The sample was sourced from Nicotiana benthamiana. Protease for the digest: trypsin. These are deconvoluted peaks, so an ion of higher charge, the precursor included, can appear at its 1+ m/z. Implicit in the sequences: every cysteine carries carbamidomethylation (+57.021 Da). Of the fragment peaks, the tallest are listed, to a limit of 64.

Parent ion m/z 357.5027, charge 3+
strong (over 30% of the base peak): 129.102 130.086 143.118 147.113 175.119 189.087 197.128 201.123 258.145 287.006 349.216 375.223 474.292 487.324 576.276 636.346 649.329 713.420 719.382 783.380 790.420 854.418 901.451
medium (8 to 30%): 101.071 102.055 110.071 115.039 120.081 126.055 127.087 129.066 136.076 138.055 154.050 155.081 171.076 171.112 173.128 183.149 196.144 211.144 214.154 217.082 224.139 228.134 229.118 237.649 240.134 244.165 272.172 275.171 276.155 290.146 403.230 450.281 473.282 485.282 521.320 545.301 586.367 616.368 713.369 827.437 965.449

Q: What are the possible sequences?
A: SEAM(ox)DAFKR (almost certain, 99%)

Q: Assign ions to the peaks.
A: 175.12 y1 | 450.28 y3 | 521.32 y4 | 636.35 y5 | 783.38 y6 | 854.42 y7 | 217.08 b2 | 719.38 y6-CH4SO | 790.42 y7-CH4SO | 965.45 y8-H2O | 189.09 a2 | 102.06 immonium E | 120.08 immonium F